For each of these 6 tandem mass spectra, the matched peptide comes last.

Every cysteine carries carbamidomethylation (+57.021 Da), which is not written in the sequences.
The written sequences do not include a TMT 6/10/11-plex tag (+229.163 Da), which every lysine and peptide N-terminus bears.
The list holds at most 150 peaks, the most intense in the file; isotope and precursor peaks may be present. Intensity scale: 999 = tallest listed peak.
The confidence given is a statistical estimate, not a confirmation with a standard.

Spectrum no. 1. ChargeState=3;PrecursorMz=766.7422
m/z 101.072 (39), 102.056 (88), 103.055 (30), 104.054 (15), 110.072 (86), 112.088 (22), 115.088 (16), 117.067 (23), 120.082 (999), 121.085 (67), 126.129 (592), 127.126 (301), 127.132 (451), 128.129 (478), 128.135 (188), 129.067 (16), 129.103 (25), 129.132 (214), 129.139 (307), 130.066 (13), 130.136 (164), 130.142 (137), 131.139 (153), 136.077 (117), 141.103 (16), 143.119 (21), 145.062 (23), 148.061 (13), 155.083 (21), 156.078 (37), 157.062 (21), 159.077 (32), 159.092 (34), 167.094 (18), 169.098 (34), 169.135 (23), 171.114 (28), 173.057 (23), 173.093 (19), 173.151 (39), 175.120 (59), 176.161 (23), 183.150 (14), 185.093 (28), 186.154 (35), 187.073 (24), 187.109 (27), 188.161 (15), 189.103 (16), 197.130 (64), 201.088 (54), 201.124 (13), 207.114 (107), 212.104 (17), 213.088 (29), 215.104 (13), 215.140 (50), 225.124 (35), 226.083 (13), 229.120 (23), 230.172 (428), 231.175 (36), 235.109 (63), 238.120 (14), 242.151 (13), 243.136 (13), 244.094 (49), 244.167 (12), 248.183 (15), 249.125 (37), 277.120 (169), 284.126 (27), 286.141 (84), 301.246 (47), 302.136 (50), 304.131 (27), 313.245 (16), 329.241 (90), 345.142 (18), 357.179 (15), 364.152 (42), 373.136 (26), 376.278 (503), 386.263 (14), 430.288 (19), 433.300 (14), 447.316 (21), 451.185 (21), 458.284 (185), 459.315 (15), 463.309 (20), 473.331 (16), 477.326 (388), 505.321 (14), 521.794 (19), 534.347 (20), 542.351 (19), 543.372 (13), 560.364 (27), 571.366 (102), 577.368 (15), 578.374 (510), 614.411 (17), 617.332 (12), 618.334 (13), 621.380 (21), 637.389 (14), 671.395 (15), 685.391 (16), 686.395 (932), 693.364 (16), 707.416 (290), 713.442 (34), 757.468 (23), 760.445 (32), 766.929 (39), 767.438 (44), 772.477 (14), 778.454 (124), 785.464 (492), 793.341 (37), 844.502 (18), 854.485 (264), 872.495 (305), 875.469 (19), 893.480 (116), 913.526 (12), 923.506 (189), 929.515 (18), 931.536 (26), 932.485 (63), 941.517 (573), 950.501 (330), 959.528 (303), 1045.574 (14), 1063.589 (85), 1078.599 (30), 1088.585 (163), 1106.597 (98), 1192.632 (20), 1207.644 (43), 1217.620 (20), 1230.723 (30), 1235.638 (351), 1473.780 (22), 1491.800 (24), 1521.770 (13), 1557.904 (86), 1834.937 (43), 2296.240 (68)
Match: VEIDVSSFEIGDAETTK
Estimated confidence: 99%
Mass error: +0.2 ppm
Explained intensity: 86%
Organism: Cupriavidus necator
Annotated peaks: 102.056 immonium E, 120.082 immonium F, 121.085 immonium F iso1, 126.129 reporter, 127.126 reporter, 127.132 reporter, 128.129 reporter, 128.135 reporter, 129.132 reporter, 129.139 reporter, 130.136 reporter, 130.142 reporter, 131.139 reporter, 143.119 internal-IG-CO, 145.062 internal-GD-CO, 159.077 internal-DA-CO, 169.098 internal-VS-H2O, 171.114 internal-IG, 173.057 internal-GD, 173.093 internal-AE-CO, 187.073 internal-DA, 187.109 internal-VS, 201.088 internal-AE, 201.124 internal-ID-CO, 207.114 internal-SF-CO, 215.104 internal-DV, 215.140 internal-EI-CO, 225.124 internal-EI-H2O, 229.120 internal-ID, 230.172 tag ion, 231.175 tag ion iso1, 235.109 internal-SF, 243.136 internal-EI, 244.094 internal-GDA, 249.125 internal-FE-CO, 277.120 internal-FE, 284.126 internal-DVS-H2O, 286.141 internal-IGD, 301.246 a1, 302.136 internal-DVS, 329.241 b1, 357.179 internal-IGDA, 364.152 internal-SFE, 373.136 internal-GDAE, 376.278 y1, 430.288 a2, 451.185 internal-SSFE, 458.284 b2, 459.315 y2-H2O, 477.326 y2, 543.372 a3, 560.364 y3-H2O, 571.366 b3, 578.374 y3, 686.395 b4, 707.416 y4, 757.468 a5, 760.445 y5-H2O, 778.454 y5, 785.464 b5, 844.502 a6, 854.485 b6-H2O, 872.495 b6, 875.469 y6-H2O, 893.480 y6, 931.536 a7, 932.485 y7-H2O, 941.517 b7-H2O, 950.501 y7, 959.528 b7, 1045.574 y8-H2O, 1063.589 y8, 1078.599 a8, 1088.585 b8-H2O, 1106.597 b8, 1192.632 y9, 1207.644 a9, 1217.620 b9-H2O, 1235.638 b9

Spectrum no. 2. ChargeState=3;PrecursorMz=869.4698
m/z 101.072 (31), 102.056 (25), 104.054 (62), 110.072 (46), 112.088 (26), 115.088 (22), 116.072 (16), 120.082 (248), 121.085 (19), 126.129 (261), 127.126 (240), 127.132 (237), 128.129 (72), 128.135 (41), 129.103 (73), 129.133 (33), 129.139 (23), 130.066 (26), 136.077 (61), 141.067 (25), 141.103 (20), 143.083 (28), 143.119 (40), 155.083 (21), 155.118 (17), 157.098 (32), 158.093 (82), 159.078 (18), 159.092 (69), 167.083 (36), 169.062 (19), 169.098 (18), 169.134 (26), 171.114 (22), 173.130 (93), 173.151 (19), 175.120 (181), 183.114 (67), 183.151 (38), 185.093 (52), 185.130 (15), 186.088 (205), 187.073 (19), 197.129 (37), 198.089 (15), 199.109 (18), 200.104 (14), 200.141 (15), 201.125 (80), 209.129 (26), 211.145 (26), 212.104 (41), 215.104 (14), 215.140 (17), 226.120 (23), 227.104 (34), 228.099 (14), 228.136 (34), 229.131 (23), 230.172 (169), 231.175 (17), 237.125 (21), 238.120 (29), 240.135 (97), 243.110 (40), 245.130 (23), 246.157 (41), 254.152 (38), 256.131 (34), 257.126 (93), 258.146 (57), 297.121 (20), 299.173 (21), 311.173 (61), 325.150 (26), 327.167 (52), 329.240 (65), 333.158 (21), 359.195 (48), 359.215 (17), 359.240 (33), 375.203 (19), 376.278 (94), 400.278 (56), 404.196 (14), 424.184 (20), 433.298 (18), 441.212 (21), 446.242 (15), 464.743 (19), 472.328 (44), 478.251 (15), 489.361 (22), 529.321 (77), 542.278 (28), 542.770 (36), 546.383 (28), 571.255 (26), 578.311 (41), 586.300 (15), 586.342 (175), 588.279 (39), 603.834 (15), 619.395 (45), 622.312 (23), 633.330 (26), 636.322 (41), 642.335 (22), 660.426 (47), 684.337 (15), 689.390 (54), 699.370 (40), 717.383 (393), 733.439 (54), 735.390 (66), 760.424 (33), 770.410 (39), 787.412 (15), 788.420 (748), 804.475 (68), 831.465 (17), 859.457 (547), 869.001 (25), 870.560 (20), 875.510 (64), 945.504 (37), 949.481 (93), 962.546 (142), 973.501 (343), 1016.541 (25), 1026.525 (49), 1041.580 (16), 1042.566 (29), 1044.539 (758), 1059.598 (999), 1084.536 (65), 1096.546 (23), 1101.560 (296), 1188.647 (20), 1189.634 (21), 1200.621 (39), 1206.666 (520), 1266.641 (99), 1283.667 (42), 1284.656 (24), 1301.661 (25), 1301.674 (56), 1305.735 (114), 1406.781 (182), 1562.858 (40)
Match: VAEGMAANAGVTVFPSAANFLLAR
Estimated confidence: 99%
Mass error: -0.5 ppm
Explained intensity: 83%
Organism: Cupriavidus necator
Annotated peaks: 102.056 immonium E, 104.054 immonium M, 112.088 immonium R-NH3, 115.088 internal-AA-CO, 120.082 immonium F, 121.085 immonium F iso1, 126.129 reporter, 127.126 reporter, 127.132 reporter, 128.129 reporter, 128.135 reporter, 129.103 internal-GV-CO, 129.133 reporter, 129.139 reporter, 141.067 internal-SA-H2O, 143.083 internal-AA, 157.098 internal-GV, 158.093 y1-NH3, 159.078 internal-SA, 167.083 internal-PS-H2O, 169.062 internal-EG-H2O, 173.130 internal-VT-CO, 175.120 y1, 183.114 internal-VT-H2O, 185.093 internal-PS, 185.130 internal-LA, 186.088 internal-AN, 187.073 internal-EG, 201.125 internal-VT, 228.136 internal-AGV, 229.131 y2-NH3, 230.172 tag ion, 231.175 tag ion iso1, 238.120 internal-PSA-H2O, 240.135 internal-GVT-H2O, 243.110 internal-NAG, 245.130 internal-FP, 246.157 y2, 256.131 internal-PSA, 257.126 internal-AAN, 258.146 internal-GVT, 327.167 internal-PSAA, 329.240 b1, 333.158 internal-ANF, 359.240 y3, 375.203 internal-NFL, 400.278 b2, 404.196 internal-AANF, 441.212 internal-PSAAN, 446.242 internal-ANFL, 472.328 y4, 529.321 b3, 586.342 b4, 588.279 internal-PSAANF, 603.834 y11++, 619.395 y5, 689.390 a5, 699.370 b5-H2O, 717.383 b5, 733.439 y6, 760.424 a6, 770.410 b6-H2O, 788.420 b6, 804.475 y7, 831.465 a7, 859.457 b7, 875.510 y8, 945.504 a8, 962.546 y9, 973.501 b8, 1016.541 a9, 1026.525 b9-H2O, 1041.580 y10-H2O, 1042.566 y10-NH3, 1044.539 b9, 1059.598 y10, 1084.536 b10-NH3, 1101.560 b10, 1188.647 y11-H2O, 1189.634 y11-NH3, 1200.621 b11, 1206.666 y11, 1283.667 b12-H2O, 1301.674 b12, 1305.735 y12, 1406.781 y13

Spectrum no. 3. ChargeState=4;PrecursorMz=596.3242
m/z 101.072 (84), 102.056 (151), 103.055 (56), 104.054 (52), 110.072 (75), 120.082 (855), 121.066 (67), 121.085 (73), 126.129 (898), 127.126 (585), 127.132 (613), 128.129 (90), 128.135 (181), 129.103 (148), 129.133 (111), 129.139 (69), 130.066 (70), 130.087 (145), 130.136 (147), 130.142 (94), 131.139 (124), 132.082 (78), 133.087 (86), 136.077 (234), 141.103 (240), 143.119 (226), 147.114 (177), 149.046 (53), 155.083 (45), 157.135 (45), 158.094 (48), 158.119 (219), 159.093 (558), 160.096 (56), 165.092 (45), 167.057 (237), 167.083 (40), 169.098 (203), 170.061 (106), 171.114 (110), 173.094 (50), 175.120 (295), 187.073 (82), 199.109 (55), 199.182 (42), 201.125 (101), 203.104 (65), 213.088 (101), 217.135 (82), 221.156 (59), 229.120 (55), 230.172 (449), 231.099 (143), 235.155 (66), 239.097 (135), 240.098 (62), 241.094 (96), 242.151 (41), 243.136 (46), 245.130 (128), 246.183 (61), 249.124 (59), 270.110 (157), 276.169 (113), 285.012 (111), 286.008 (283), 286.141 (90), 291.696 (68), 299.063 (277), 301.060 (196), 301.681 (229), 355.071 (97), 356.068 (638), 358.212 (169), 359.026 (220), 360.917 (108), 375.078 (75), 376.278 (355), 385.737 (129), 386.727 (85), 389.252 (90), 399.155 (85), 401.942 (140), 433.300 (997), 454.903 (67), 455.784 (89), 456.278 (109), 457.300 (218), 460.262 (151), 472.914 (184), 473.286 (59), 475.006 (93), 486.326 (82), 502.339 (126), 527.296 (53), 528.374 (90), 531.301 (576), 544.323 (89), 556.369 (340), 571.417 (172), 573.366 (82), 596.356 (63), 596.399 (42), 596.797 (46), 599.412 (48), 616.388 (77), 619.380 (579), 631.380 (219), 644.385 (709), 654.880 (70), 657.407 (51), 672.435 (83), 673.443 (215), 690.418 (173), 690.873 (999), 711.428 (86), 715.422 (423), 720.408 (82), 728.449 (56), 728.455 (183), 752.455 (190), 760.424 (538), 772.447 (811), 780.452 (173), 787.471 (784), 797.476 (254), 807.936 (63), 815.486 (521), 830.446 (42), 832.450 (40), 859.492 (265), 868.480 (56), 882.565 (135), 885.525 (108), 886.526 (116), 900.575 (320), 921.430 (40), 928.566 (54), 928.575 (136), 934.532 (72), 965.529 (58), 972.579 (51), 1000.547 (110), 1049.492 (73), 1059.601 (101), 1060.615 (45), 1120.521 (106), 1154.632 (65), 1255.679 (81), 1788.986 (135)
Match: ETALAGIDATEFFPAWGK
Estimated confidence: 99%
Mass error: +0.2 ppm
Explained intensity: 43%
Organism: Cupriavidus necator
Annotated peaks: 102.056 immonium E, 120.082 immonium F, 121.085 immonium F iso1, 126.129 reporter, 127.126 reporter, 127.132 reporter, 128.129 reporter, 128.135 reporter, 129.133 reporter, 129.139 reporter, 130.136 reporter, 130.142 reporter, 131.139 reporter, 159.093 immonium W, 160.096 immonium W iso1, 230.172 tag ion, 242.151 internal-LAG, 286.141 internal-GID, 301.681 y3-NH3++, 376.278 y1, 433.300 y2, 460.262 b2, 531.301 b3, 616.388 a4, 619.380 y3, 644.385 b4, 690.418 y4, 715.422 b5, 772.447 b6, 787.471 y5, 885.525 b7, 886.526 b7 iso1, 934.532 y6, 1000.547 b8, 1154.632 b10-H2O

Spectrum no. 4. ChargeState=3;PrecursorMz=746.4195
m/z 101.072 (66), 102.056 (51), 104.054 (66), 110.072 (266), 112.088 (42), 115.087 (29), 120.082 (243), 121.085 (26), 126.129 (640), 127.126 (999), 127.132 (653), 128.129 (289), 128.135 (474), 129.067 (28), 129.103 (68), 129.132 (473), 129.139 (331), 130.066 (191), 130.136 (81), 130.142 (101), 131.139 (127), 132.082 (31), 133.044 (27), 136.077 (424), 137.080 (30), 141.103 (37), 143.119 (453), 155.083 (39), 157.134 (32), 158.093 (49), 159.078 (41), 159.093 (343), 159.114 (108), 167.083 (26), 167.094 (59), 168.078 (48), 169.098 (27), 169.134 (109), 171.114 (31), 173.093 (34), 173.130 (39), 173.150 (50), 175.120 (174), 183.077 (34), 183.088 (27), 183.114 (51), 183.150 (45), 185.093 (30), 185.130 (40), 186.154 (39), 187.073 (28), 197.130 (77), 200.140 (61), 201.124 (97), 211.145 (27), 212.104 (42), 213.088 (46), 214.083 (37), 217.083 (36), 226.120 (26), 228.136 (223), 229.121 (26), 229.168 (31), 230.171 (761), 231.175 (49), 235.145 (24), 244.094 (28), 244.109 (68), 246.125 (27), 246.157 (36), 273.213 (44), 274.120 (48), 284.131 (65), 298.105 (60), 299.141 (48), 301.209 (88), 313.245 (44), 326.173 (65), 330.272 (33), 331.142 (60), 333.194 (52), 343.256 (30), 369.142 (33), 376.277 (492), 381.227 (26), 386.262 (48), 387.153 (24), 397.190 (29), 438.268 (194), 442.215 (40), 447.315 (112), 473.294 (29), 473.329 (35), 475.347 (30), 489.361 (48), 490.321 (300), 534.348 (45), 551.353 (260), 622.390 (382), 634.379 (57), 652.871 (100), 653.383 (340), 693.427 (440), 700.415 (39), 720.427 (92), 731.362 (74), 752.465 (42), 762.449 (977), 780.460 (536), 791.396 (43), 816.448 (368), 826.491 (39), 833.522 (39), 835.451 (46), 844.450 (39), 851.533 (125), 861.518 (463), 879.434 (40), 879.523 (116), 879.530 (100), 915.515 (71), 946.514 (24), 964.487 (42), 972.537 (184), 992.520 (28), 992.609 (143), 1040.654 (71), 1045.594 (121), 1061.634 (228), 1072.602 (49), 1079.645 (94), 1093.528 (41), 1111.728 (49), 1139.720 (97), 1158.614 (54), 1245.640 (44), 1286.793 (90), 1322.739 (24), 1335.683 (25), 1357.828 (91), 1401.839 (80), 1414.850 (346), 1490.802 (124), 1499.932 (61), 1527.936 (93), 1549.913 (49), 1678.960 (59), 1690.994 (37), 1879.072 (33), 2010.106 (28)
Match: AHLAASVISWGVYYNK
Estimated confidence: 99%
Mass error: -1.9 ppm
Explained intensity: 68%
Organism: Cupriavidus necator
Annotated peaks: 110.072 immonium H, 126.129 reporter, 127.126 reporter, 127.132 reporter, 128.129 reporter, 128.135 reporter, 129.132 reporter, 129.139 reporter, 130.136 reporter, 130.142 reporter, 131.139 reporter, 136.077 immonium Y, 137.080 immonium Y iso1, 157.134 internal-LA-CO, 159.078 internal-AS, 159.093 immonium W, 173.130 internal-IS-CO, 183.114 internal-IS-H2O, 185.130 internal-LA, 201.124 internal-IS, 230.171 tag ion, 231.175 tag ion iso1, 244.109 internal-WG, 246.125 internal-SW-CO, 273.213 a1, 274.120 internal-SW, 301.209 b1, 331.142 internal-SWG, 376.277 y1, 438.268 b2, 473.294 y2-NH3, 490.321 y2, 551.353 b3, 622.390 b4, 652.871 b11-H2O++, 653.383 y3, 693.427 b5, 752.465 a6, 762.449 b6-H2O, 780.460 b6, 816.448 y4, 835.451 y13-NH3++, 851.533 a7, 861.518 b7-H2O, 879.523 b7, 915.515 y5, 972.537 y6, 992.609 b8, 1061.634 b9-H2O, 1079.645 b9, 1158.614 y7, 1245.640 y8, 1322.739 b11

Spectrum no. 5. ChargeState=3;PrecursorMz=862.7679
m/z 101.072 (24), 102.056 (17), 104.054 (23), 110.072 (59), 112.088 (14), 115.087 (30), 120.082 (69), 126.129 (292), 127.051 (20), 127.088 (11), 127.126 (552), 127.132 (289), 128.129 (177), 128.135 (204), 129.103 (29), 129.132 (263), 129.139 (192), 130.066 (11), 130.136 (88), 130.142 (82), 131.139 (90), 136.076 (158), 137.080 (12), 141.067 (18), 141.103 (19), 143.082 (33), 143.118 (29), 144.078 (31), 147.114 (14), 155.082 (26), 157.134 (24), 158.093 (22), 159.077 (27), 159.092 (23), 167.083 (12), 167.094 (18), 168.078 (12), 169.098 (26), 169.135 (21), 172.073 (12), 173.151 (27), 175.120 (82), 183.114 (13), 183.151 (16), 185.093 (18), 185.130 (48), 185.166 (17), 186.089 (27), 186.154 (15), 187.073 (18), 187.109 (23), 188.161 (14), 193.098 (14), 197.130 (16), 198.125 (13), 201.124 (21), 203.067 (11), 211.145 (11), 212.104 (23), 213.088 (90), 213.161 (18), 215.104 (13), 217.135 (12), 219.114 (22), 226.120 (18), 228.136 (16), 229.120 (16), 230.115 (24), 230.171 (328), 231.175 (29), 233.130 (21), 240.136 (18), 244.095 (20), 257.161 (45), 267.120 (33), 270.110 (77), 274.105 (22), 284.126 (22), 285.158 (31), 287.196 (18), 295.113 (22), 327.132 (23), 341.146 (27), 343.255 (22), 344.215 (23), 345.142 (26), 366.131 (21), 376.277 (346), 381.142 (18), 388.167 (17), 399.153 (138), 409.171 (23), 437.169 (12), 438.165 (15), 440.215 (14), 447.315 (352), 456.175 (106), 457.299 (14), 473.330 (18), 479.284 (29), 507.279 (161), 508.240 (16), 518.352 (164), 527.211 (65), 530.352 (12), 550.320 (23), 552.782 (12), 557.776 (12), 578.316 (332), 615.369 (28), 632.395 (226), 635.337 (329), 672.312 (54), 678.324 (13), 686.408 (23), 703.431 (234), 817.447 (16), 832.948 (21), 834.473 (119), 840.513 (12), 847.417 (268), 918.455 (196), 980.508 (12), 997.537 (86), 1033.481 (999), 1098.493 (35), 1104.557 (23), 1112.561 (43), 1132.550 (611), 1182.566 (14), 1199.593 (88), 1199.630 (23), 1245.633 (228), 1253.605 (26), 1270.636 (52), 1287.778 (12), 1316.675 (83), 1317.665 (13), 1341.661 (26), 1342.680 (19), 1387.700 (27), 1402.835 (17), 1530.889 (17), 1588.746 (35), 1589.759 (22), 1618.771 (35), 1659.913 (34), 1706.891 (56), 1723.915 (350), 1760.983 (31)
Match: GGYAGPDADVIAASDYMANAAK
Estimated confidence: 99%
Mass error: -0.7 ppm
Explained intensity: 81%
Organism: Cupriavidus necator
Annotated peaks: 104.054 immonium M, 115.087 internal-AA-CO, 126.129 reporter, 127.088 internal-GP-CO, 127.126 reporter, 127.132 reporter, 128.129 reporter, 128.135 reporter, 129.132 reporter, 129.139 reporter, 130.136 reporter, 130.142 reporter, 131.139 reporter, 136.076 immonium Y, 137.080 immonium Y iso1, 141.067 internal-AS-H2O, 143.082 internal-AA, 155.082 internal-GP, 157.134 internal-IA-CO, 158.093 internal-AN-CO, 159.077 internal-AS, 185.093 internal-PD-CO, 185.130 internal-IA, 185.166 internal-VI-CO, 186.089 internal-AN, 187.073 internal-DA, 187.109 internal-DV-CO, 203.067 internal-SD, 212.104 internal-AAS-H2O, 213.088 internal-PD, 213.161 internal-VI, 215.104 internal-DV, 226.120 internal-AGP, 230.115 internal-AAS, 230.171 tag ion, 231.175 tag ion iso1, 270.110 internal-GPD, 274.105 internal-ASD, 284.126 internal-PDA, 295.113 internal-YM, 341.146 internal-AGPD, 344.215 b2, 345.142 internal-AASD, 366.131 internal-SDY, 376.277 y1, 388.167 internal-MANA, 399.153 internal-PDAD, 437.169 internal-ASDY, 447.315 y2, 479.284 a3, 507.279 b3, 518.352 y3, 550.320 a4, 578.316 b4, 615.369 y4-NH3, 632.395 y4, 635.337 b5, 686.408 y5-NH3, 703.431 y5, 817.447 y6-NH3, 834.473 y6, 847.417 b7, 918.455 b8, 980.508 y7-NH3, 997.537 y7, 1033.481 b9, 1104.557 a10, 1112.561 y8, 1132.550 b10, 1182.566 y9-NH3, 1199.593 y9, 1245.633 b11, 1253.605 y10-NH3, 1270.636 y10, 1316.675 b12, 1341.661 y11, 1387.700 b13

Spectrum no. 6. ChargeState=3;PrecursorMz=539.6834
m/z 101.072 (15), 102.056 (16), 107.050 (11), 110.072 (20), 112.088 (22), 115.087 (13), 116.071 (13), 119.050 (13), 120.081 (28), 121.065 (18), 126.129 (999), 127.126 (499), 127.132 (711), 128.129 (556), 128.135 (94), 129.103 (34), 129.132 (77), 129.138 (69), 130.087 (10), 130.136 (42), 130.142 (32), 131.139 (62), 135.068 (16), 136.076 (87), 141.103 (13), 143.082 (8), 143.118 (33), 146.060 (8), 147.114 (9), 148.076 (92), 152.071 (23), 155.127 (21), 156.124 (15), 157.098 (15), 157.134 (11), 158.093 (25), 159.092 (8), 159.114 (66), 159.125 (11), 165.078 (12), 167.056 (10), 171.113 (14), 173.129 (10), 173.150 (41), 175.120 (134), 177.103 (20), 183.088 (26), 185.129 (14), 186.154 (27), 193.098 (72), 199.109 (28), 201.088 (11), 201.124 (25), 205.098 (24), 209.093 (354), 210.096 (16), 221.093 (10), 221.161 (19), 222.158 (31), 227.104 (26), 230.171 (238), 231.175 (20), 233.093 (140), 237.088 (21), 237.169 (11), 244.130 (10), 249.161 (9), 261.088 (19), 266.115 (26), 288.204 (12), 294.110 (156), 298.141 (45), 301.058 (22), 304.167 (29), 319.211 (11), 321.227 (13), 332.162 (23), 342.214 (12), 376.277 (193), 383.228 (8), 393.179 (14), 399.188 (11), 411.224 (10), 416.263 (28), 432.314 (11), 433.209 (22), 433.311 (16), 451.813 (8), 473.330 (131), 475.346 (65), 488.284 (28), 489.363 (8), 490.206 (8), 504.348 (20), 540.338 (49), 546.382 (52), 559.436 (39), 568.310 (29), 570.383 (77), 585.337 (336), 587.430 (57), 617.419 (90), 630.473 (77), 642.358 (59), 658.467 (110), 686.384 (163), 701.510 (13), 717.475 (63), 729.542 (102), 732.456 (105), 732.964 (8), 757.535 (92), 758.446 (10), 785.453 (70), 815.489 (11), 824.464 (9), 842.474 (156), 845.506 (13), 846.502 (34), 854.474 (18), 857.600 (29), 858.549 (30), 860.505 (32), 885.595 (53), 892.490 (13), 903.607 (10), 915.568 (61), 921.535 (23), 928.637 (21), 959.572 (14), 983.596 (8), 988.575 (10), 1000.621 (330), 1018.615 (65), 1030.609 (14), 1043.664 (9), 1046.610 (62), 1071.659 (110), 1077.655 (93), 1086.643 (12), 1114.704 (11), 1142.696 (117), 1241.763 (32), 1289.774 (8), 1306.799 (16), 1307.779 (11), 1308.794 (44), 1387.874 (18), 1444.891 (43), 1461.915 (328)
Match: KAVQDAAVK
Estimated confidence: 99%
Mass error: +3.3 ppm
Explained intensity: 53%
Organism: Cupriavidus necator
Annotated peaks: 101.072 immonium Q, 126.129 reporter, 127.126 reporter, 127.132 reporter, 128.129 reporter, 128.135 reporter, 129.132 reporter, 129.138 reporter, 130.136 reporter, 130.142 reporter, 131.139 reporter, 230.171 tag ion, 231.175 tag ion iso1, 321.227 b2-NH3++, 376.277 y1, 475.346 y2, 546.382 y3, 559.436 a1, 587.430 b1, 617.419 y4, 630.473 a2, 658.467 b2, 729.542 a3, 757.535 b3, 857.600 a4, 860.505 y6, 885.595 b4, 959.572 y7, 983.596 b5-NH3, 1000.621 b5, 1030.609 y8, 1043.664 a6, 1071.659 b6, 1114.704 a7, 1142.696 b7, 1241.763 b8

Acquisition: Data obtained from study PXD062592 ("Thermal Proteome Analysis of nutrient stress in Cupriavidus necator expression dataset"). The sample analysed here came from Cupriavidus necator H16. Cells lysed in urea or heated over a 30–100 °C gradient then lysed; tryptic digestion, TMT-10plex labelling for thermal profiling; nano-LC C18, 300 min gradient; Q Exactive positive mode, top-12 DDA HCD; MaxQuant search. The digest was prepared with trypsin. The instrument in this experiment was Q Exactive. Where isotope peaks gave a fragment's charge, it was converted to its singly charged m/z.